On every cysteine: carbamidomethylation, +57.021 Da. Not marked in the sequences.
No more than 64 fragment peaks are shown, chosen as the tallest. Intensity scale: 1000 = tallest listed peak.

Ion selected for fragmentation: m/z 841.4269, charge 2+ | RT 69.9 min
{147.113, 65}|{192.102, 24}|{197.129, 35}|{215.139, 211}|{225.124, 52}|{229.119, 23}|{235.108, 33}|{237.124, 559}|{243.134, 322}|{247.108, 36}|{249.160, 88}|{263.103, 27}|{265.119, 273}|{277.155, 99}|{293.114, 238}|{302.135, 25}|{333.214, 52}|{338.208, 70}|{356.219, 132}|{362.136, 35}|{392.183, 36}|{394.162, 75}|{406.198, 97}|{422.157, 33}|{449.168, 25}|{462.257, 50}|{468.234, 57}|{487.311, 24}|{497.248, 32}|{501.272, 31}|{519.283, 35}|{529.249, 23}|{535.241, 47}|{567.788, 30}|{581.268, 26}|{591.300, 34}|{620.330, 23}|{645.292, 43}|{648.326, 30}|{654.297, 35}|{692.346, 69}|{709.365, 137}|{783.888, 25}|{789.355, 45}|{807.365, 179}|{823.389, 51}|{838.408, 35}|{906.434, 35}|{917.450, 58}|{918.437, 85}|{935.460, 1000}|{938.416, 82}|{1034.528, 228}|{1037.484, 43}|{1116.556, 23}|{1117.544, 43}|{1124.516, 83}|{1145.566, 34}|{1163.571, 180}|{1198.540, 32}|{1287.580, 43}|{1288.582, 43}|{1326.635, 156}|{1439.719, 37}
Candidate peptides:
1) ELLYEVPEGGRYEK, confident
PTMs: none
Calculated mass: 1680.8359 Da
Precursor mass error: +2.0 ppm
Explained intensity: 61%
Cleavages seen: 8 of 13
Taxon: Fusobacterium nucleatum
Neutral mass: 1680.839 Da
Annotation:
m/z 147.113: y1
m/z 197.129: internal-VP
m/z 215.139: a2
m/z 225.124: b2-H2O
m/z 229.119: internal-EV
m/z 243.134: b2
m/z 249.160: internal-LY-CO
m/z 277.155: internal-LY
m/z 293.114: internal-YE
m/z 338.208: b3-H2O
m/z 356.219: b3
m/z 392.183: internal-YEV
m/z 406.198: internal-LYE
m/z 468.234: y8²⁺
m/z 497.248: internal-PEGGR
m/z 501.272: b4-H2O
m/z 519.283: b4
m/z 620.330: a5
m/z 648.326: b5
m/z 709.365: y6
m/z 838.408: y7
m/z 917.450: y8-H2O
m/z 918.437: y8-NH3
m/z 935.460: y8
m/z 1034.528: y9
m/z 1145.566: y10-H2O
m/z 1163.571: y10
m/z 1326.635: y11
m/z 1439.719: y12
Looks chimeric with: TYEYSVDMTEESVK, charge 2, m/z 840.87; its peaks: b2 265.119, y3 333.214, b3 394.162, y4 462.257, y5 591.300, y6 692.346, y7 823.389, y8 938.416, y9 1037.484, y10 1124.516, y11 1287.580

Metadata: The sample comes from Fusobacterium nucleatum subsp. nucleatum ATCC 23726. Recorded for this sample: strain: ATCC 23726; material: cells; genome: NZ_CP028109.1. Digestion of the proteins employed trypsin. Tandem mass spectra were obtained on Orbitrap Fusion by means of HCD fragmentation.